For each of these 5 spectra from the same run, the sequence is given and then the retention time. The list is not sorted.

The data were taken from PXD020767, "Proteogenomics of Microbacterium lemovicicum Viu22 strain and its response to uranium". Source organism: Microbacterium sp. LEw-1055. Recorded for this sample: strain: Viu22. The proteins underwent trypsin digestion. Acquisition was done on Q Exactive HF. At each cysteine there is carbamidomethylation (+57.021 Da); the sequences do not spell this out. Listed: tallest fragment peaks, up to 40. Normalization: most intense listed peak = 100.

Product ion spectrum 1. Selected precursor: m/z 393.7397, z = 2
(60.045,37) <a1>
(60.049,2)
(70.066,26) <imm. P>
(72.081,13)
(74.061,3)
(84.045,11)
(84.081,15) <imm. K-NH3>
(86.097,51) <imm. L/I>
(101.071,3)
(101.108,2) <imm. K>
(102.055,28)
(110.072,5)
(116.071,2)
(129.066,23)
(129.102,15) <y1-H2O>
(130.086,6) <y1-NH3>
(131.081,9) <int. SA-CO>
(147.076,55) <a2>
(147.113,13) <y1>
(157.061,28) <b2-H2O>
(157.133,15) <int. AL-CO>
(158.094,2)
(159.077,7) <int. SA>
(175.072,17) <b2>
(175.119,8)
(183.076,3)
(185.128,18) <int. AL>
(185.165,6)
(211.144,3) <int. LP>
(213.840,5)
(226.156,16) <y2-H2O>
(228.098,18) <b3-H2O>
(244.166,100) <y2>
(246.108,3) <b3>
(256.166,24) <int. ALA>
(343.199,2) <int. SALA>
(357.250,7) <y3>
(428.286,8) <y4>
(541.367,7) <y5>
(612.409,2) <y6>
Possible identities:
1) SSALALPK (high)
RT (min): 40.4

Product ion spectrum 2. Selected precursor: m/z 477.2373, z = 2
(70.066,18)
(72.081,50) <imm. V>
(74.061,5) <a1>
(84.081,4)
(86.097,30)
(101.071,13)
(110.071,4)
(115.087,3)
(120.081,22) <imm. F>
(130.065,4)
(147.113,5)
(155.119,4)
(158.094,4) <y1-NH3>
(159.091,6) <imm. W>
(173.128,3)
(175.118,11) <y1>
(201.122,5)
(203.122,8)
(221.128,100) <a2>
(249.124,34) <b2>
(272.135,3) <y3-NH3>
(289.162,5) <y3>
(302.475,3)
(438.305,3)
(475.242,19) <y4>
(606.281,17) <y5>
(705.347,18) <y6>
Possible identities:
1) TFVMWGGR (high)
RT (min): 70.1

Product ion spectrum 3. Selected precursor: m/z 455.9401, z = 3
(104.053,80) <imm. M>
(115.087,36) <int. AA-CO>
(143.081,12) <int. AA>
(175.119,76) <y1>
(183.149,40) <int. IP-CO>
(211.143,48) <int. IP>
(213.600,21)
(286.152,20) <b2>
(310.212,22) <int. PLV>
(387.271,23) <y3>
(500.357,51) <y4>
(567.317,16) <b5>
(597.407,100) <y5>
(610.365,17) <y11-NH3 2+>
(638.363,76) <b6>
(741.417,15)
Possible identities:
1) ERIPAAMPLVLR (high)
RT (min): 69.9

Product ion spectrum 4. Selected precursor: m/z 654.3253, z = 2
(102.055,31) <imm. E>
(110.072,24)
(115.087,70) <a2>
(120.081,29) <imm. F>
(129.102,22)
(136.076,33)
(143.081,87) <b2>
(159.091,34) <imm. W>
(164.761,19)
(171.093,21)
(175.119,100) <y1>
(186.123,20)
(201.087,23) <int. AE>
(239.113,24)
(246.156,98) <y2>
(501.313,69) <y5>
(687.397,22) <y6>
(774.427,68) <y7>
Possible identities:
1) AAEDFSWAAIAR (high)
RT (min): 85.2

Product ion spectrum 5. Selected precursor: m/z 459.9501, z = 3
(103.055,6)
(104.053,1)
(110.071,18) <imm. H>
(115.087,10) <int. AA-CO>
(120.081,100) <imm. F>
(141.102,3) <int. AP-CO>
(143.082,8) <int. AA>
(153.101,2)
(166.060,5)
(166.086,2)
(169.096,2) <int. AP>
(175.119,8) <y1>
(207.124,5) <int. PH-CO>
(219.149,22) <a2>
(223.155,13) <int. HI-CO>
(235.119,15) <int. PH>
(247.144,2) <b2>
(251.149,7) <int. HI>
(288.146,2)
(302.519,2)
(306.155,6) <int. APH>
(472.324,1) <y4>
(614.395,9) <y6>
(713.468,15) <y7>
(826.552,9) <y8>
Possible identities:
1) FVAPHIVAALALR (high)
RT (min): 83.5